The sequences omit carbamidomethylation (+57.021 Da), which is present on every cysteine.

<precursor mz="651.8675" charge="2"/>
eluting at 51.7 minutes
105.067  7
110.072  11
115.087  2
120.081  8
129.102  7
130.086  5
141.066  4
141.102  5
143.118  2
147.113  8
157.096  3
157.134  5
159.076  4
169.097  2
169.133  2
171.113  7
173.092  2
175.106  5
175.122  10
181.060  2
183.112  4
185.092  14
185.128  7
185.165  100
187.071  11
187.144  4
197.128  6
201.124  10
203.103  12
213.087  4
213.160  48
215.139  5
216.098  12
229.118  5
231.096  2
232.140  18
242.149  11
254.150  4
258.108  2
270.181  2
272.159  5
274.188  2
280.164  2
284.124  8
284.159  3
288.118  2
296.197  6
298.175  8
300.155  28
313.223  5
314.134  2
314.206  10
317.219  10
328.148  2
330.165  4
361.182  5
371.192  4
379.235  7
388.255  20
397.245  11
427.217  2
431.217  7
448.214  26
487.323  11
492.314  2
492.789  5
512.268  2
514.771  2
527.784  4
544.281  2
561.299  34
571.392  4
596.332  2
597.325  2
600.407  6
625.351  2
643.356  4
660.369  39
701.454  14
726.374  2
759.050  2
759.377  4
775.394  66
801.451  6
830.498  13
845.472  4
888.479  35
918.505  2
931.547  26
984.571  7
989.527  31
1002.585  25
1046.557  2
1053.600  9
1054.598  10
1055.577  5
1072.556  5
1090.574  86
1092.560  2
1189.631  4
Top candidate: LVTTLDVLSEGR
Est. probability: 99%
Chemical formula: C56H99N15O20; Precursor mass error: +1.0 ppm; Explained intensity: 60%; From protein: Monooxygenase (FRAAL3435, Q0RK79); Protein positions: 94-105; Organism: Frankia alni
Annotation: 159.076: internal-EG-CO | 175.106: internal-TT-CO | 175.122: y1 | 183.112: internal-VT-H2O | 185.092: internal-TT-H2O | 185.165: a2 | 187.071: internal-EG | 187.144: internal-TL-CO | 197.128: internal-TL-H2O | 201.124: internal-VT | 203.103: internal-TT | 213.160: b2 | 215.139: internal-TL | 229.118: internal-LD | 232.140: y2 | 296.197: b3-H2O | 314.206: b3 | 330.165: internal-TLD | 361.182: y3 | 397.245: b4-H2O | 431.217: internal-TTLD | 448.214: y4 | 561.299: y5 | 625.351: b6-H2O | 660.369: y6 | 775.394: y7 | 888.479: y8 | 989.527: y9 | 1072.556: y10-H2O | 1090.574: y10

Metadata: Derived from Frankia alni ACN14a. Enzyme used for proteolysis: trypsin. Instrument | Q Exactive.